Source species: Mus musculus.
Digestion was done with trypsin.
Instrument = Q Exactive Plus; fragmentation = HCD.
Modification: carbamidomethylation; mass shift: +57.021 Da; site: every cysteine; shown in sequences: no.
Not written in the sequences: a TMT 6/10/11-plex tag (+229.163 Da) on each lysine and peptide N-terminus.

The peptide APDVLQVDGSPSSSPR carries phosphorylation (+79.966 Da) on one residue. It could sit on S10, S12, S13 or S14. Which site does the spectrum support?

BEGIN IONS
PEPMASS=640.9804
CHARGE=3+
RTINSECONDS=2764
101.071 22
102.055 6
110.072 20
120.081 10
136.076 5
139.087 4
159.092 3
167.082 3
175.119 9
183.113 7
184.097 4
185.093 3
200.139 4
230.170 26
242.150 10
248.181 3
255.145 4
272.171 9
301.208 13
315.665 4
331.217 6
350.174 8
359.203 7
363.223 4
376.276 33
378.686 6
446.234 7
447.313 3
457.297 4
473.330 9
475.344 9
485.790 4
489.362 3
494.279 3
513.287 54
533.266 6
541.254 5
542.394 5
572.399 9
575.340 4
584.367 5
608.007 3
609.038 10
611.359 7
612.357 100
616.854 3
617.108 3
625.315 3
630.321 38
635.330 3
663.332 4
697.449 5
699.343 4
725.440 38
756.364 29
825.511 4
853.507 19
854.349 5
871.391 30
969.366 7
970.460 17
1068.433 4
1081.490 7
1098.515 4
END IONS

On the basis of y6++ at 315.665, y5 at 533.266 and y6 at 630.321, the site that fits is S10, not S12. Putting the modification on S10 matches y4 at 446.234, y5 at 533.266 and y6 at 630.321; putting it on S13 does not. A modification at S10 accounts for y3 at 359.203, y4 at 446.234 and y6 at 630.321, whereas one at S14 does not. S10 carries the modification: APDVLQVDGS(ph)PSSSPR.

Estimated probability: 99%
Assigned peaks:
101.07  imm Q
167.08  int(PS-H2O)
175.12  y1
185.09  int(PS)
230.17  whole tag
242.15  int(LQ)
255.15  y2-NH3
272.17  y2
301.21  b1
315.67  y6++
350.17  y7-H3PO4++
359.20  y3
378.69  y8-H3PO4++
446.23  y4
513.29  b3
533.27  y5
612.36  b4
630.32  y6
697.45  a5
699.34  y7-H3PO4
725.44  b5
756.36  y8-H3PO4
853.51  b6
854.35  y8
871.39  y9-H3PO4
969.37  y9
970.46  y10-H3PO4
1068.43  y10
1098.52  y11-H3PO4